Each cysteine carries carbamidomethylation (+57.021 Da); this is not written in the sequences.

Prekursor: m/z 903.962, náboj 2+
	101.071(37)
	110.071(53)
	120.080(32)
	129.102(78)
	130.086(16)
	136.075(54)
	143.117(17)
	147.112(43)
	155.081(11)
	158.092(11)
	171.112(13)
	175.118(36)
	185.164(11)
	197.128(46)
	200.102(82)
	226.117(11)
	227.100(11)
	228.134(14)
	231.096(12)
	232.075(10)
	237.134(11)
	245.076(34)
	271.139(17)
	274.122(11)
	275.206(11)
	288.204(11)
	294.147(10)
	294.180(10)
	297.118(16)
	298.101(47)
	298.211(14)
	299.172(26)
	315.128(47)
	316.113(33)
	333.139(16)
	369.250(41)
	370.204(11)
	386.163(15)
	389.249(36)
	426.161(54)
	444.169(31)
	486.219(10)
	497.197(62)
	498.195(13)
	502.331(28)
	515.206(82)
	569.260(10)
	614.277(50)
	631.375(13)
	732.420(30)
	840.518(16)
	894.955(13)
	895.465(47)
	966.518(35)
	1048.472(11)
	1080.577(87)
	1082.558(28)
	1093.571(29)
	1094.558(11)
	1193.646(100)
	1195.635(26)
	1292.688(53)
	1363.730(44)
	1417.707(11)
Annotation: 147.112 [y(1)] | 275.206 [y(2)] | 389.249 [y(3)] | 502.331 [y(4)] | 631.375 [y(5)] | 732.420 [y(6)] | 966.518 [y(8)] | 1193.646 [y(10)] | 245.076 [b(2)] | 316.113 [b(3)] | 444.169 [b(4)] | 515.206 [b(5)] | 614.277 [b(6)] | 129.102 [y(1)-H2O] | 130.086 [y(1)-NH3] | 298.101 [b(3)-H2O] | 426.161 [b(4)-H2O] | 497.197 [b(5)-H2O] | 894.955 [precursor-H2O++] | 143.117 [int AV-CO] | 171.112 [int AV] | 200.102 [int AQ] | 228.134 [int IN] | 231.096 [int TE] | 271.139 [int AQA] | 299.172 [int QAV] | 315.128 [int DAQ] | 370.204 [int AQAV] | 386.163 [int DAQA] | 101.071 [Imm-Q] | 136.075 [Imm-Y]
Top candidate: EDAQAVINAYTEINKK (0.99)
Mods: none
Elemental formula: C78H127N21O28
Matched intensity: 60%
Organism: Homo sapiens
Measured neutral mass: 1805.909 Da

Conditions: Species sampled: Homo sapiens. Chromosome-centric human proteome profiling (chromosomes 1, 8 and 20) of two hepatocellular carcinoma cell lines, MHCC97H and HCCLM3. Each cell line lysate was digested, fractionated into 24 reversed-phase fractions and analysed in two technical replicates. Conditions of this sample: run type: fraction series; strain: HCCLM3; material: cells; health: hepatocellular carcinoma; method: Q Exactive, data-dependent LC-MS/MS. How were the ions fragmented? By HCD.